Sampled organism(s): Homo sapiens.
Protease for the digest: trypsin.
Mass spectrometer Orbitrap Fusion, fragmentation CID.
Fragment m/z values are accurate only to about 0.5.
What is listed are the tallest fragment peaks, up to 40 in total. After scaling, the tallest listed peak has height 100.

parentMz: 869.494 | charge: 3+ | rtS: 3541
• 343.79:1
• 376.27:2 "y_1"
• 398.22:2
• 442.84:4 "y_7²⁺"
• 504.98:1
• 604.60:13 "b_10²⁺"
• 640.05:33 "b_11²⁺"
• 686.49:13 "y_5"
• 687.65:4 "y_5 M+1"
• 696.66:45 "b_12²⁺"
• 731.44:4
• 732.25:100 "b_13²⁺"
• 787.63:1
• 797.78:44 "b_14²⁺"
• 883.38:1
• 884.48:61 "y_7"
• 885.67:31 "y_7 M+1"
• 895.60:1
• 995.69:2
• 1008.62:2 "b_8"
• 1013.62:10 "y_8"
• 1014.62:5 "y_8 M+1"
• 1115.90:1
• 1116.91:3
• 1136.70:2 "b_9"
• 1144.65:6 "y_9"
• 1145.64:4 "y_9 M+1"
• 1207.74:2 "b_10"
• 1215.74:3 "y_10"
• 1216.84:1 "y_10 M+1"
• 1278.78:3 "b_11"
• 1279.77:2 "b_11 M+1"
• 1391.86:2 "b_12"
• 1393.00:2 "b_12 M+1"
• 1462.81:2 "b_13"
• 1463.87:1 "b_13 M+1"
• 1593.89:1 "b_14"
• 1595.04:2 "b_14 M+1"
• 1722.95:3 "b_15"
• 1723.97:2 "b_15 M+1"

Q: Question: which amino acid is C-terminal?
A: K (lysine).

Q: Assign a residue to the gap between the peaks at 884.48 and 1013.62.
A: Gap 129.14: glutamate (E), residue mass 129.04.

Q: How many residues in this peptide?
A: The peptide is 22 residues long.

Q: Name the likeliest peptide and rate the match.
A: [TMT6plex]-PAPLSAELQAALAMEPTPGGVK[TMT6plex] 0.99